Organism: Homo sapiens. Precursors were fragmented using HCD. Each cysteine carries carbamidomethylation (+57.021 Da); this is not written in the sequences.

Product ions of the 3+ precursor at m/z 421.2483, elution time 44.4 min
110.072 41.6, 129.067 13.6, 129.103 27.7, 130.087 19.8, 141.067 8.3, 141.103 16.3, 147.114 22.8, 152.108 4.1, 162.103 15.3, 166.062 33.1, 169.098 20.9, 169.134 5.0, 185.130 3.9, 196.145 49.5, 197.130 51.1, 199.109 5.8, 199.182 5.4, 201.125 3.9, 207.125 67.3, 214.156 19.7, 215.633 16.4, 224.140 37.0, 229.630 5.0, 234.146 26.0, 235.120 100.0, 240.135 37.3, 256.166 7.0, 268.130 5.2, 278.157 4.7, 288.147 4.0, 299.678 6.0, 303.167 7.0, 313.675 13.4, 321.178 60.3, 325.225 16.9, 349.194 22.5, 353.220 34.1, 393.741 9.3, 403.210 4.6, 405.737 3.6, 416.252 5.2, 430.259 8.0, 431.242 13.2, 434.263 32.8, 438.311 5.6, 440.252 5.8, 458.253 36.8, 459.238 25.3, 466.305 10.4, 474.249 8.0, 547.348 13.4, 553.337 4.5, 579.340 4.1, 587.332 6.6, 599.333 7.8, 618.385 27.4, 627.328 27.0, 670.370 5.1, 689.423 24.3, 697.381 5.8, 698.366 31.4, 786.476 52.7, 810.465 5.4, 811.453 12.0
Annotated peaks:
147.114,y1 +K
234.146,y2 +S
321.178,y3 +S
434.263,y4 +I
547.348,y5 +L
618.385,y6 +A
689.423,y7 +A
786.476,y8 +P
393.741,y8++
129.103,y1-H2O
130.087,y1-NH3
303.167,y3-H2O
416.252,y4-H2O
224.140,b2-H2O
458.253,b4-H2O
459.238,b4-NH3
229.630,b4-H2O++
278.157,b5-H2O++
627.328,b6-NH3
313.675,b6-H2O++
697.381,b7-H2O
698.366,b7-NH3
349.194,b7-H2O++
810.465,b8-H2O
811.453,b8-NH3
405.737,b8-H2O++
214.156,a2
141.103,int(PA-CO)
169.098,int(PA)
185.130,int(AL)
201.125,int(IS)
207.125,int(PH-CO)
235.120,int(PH)
240.135,int(PAA)
256.166,int(AAL)
353.220,int(PAAL)
403.210,int(PHPA)
466.305,int(PAALI)
474.249,int(PHPAA)
553.337,int(PAALIS)
587.332,int(PHPAAL)
110.072,imm(H)
Call: QLPHPAALISSK (99%)
Elemental formula: C57H96N16O16; Precursor mass error: +3.2 ppm; Cleavages seen: 8 of 11; Order not fixed by the main ion series: Q1-H4